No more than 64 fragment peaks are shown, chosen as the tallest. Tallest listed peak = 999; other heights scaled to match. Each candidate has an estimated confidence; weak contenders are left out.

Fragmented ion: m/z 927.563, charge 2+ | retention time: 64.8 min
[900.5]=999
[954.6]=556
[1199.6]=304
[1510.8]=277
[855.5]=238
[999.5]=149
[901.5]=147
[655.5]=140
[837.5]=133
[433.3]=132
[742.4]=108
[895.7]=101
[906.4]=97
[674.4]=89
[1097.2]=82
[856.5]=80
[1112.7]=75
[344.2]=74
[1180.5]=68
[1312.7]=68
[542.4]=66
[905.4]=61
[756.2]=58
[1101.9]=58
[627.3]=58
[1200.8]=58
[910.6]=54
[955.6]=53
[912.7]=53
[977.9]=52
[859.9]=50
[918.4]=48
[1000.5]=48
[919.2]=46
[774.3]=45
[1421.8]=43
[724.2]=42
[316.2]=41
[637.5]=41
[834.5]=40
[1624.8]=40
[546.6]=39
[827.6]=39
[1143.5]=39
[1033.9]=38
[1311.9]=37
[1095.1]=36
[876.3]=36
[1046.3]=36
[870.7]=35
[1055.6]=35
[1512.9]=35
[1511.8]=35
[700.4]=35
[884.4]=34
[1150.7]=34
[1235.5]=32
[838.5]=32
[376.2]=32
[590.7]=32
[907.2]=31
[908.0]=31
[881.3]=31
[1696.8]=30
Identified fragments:
900.5,y6
954.6,b7
1199.6,y9
1510.8,y12
855.5,b6
999.5,y7
901.5,y6 isotope
655.5,b4
837.5,b6-H2O
433.3,y2
742.4,b5
674.4,y4
856.5,b6 isotope
1112.7,y8
344.2,b1
1180.5,b9
1312.7,y10
542.4,b3
756.2,y12++
627.3,a4
1200.8,y9 isotope
955.6,b7 isotope
1000.5,y7 isotope
1421.8,b11
316.2,a1
637.5,b4-H2O
546.6,y3
1511.8,y12 isotope
376.2,y1
Top candidate: [+229.1629]-NPTISLVPEQIGK[+229.1629]
Probability: 99%
Modified residues: a TMT 6/10/11-plex tag on the N-terminus and a TMT 6/10/11-plex tag on K13
Chemical formula: C78[13C]8H146N18[15N]2O24
Calculated mass: 1853.1028 Da
Share of listed intensity explained: 73%
Cleavages seen: 10 of 12
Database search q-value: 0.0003
Protein match: TOM1-like protein 1 (Tom1l1, Q923U0)
Protein positions: 191-203
Protein's organism: Mus musculus
Measured neutral mass: 1853.111 Da
Stretches of unproven order: P2-T3, P8-E9

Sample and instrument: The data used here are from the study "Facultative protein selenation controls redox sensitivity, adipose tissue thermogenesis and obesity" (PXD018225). The sample was taken from Mus musculus. The study developed a mass spectrometric method to detect selenium incorporated into proteins in place of sulfur, focusing on thermogenic adipose tissue in mice. It examined facultative selenocysteine incorporation at cysteine sites such as UCP1 C253 and the effect of dietary selenium supplementation. Digestion protease: trypsin. Acquired on LTQ Orbitrap Velos with CID. The fragment scans are low resolution (about ±0.5 m/z).